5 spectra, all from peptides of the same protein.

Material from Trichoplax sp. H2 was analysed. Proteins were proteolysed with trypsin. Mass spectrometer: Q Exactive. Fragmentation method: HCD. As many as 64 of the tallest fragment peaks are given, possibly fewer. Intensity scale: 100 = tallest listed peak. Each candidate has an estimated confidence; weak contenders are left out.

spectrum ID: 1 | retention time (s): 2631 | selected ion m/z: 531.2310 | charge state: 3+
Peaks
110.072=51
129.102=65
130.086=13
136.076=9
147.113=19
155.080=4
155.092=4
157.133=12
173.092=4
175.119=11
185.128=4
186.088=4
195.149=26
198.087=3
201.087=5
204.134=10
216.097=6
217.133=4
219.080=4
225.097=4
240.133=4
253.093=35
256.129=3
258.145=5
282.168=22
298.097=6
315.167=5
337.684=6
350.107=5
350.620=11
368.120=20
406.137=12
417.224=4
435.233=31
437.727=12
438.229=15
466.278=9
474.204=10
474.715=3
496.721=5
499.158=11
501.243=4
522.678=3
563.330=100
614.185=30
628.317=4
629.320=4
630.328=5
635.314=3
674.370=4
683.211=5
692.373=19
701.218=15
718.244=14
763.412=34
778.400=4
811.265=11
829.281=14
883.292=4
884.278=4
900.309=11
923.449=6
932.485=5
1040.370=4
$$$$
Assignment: DHDMDSQAEPYRK
Probability: 99%
Competing matches: none
Fragment ions:
  110.072 imm(H)
  129.102 y1-H2O
  130.086 y1-NH3
  136.076 imm(Y)
  147.113 y1
  173.092 AE-CO internal
  198.087 SQ-H2O internal
  201.087 AE internal
  216.097 SQ internal
  225.097 a2
  253.093 b2
  282.168 y4++
  337.684 y5-H2O++
  350.107 b3-H2O
  368.120 b3
  406.137 b7-H2O++
  417.224 PYR internal
  437.727 y7-NH3++
  466.278 y3
  499.158 b4
  563.330 y4
  614.185 b5
  674.370 y5-H2O
  683.211 b6-H2O
  692.373 y5
  701.218 b6
  763.412 y6
  811.265 b7-H2O
  829.281 b7
  883.292 b8-NH3
  900.309 b8

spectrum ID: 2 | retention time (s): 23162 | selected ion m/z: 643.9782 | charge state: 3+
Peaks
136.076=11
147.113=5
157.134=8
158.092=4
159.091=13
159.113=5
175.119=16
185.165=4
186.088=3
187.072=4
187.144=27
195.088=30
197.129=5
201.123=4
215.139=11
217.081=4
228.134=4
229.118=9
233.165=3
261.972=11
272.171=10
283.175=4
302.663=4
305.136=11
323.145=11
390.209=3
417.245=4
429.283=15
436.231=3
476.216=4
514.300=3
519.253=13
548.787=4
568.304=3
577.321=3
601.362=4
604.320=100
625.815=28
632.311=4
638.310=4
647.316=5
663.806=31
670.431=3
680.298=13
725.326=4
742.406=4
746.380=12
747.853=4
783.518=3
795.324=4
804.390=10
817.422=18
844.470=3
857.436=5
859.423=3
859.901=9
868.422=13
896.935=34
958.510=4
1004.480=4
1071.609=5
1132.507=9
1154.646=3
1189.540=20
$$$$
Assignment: HGQIEDDRFIDPFQGR
Probability: 99%
Competing matches: none
Fragment ions:
  158.092 y1-NH3
  175.119 y1
  186.088 GQ internal
  195.088 b2
  201.123 ID-CO internal
  229.118 ID internal
  302.663 y5++
  305.136 b3-H2O
  323.145 b3
  436.231 b4
  476.216 b8++
  568.304 y9++
  604.320 y5
  625.815 y10++
  638.310 parent-NH3+++
  663.806 b11++
  680.298 b6
  747.853 y12++
  795.324 b7
  804.390 y13++
  859.423 y14-H2O++
  859.901 y14-NH3++
  868.422 y14++
  896.935 y15++

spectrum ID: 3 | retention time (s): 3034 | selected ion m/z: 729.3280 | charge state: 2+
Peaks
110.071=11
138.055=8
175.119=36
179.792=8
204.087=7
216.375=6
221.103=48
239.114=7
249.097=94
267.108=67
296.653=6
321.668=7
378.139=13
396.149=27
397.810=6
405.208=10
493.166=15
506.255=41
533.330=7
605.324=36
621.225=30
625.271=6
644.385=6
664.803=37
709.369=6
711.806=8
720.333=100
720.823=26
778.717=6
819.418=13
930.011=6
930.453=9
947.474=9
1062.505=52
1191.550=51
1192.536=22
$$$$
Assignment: EHEDQVDVTTER
Probability: 99%
Competing matches: none
Fragment ions:
  110.071 imm(H)
  175.119 y1
  239.114 a2
  249.097 b2-H2O
  267.108 b2
  378.139 b3-H2O
  396.149 b3
  405.208 y3
  493.166 b4-H2O
  506.255 y4
  605.324 y5
  621.225 b5-H2O
  664.803 y11++
  819.418 y7
  930.453 y8-NH3
  947.474 y8
  1062.505 y9
  1191.550 y10

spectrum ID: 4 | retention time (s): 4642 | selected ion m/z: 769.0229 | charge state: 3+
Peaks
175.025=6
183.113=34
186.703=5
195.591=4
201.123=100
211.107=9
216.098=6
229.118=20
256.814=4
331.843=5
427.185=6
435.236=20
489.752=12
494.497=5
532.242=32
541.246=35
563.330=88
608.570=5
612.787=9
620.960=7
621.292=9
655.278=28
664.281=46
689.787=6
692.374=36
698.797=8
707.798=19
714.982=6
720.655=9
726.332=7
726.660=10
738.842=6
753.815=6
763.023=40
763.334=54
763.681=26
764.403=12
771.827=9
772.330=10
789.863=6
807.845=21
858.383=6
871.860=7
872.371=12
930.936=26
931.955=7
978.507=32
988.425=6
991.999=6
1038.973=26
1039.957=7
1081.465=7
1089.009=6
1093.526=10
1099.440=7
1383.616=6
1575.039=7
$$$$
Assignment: EVTDIRDHDMDSQAEPYRK
Probability: 99%
Competing matches: none
Fragment ions:
  201.123 a2
  211.107 b2-H2O
  216.098 SQ internal
  229.118 b2
  427.185 b4-H2O
  489.752 y8++
  532.242 b9-H2O++
  541.246 b9++
  563.330 y4
  612.787 y10++
  655.278 b11-H2O++
  664.281 b11++
  692.374 y5
  698.797 b12-H2O++
  707.798 b12++
  763.023 parent-H2O+++
  771.827 b13++
  772.330 b13++ isotope
  871.860 b15++
  930.936 y15++
  978.507 y8
  1038.973 y17++
  1093.526 y9

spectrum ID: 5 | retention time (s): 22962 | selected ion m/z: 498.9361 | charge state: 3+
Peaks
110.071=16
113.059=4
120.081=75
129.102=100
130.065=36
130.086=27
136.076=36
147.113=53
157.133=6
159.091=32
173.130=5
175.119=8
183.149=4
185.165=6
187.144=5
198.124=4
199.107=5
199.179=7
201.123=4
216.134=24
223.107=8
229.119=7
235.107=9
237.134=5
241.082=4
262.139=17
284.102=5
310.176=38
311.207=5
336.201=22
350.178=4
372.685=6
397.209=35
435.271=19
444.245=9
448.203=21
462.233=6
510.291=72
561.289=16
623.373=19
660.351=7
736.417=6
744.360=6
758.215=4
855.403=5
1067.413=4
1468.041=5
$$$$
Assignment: SKLDWNQILSYK
Probability: 99%
Competing matches: none
Fragment ions:
  129.102 y1-H2O
  130.086 y1-NH3
  136.076 imm(Y)
  147.113 y1
  159.091 imm(W)
  173.130 LS-CO internal
  198.124 b2-H2O
  199.107 y3++
  201.123 LS internal
  216.134 b2
  229.119 LD internal
  310.176 y2
  311.207 b3-H2O
  372.685 b6++
  397.209 y3
  444.245 b4
  510.291 y4
  623.373 y5
  744.360 b6
  855.403 b7-NH3

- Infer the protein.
  F-actin-capping protein subunit alpha (TRIADDRAFT_23547, B3RV08, Trichoplax adhaerens).

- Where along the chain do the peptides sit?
  HGQIEDDRFIDPFQGR (81-96), EVTDIRDHDMDSQAEPYRK (106-124), DHDMDSQAEPYRK (112-124), EHEDQVDVTTER (214-225), SKLDWNQILSYK (270-281).

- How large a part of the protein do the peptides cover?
  They cover 59 of 289 residues (20%).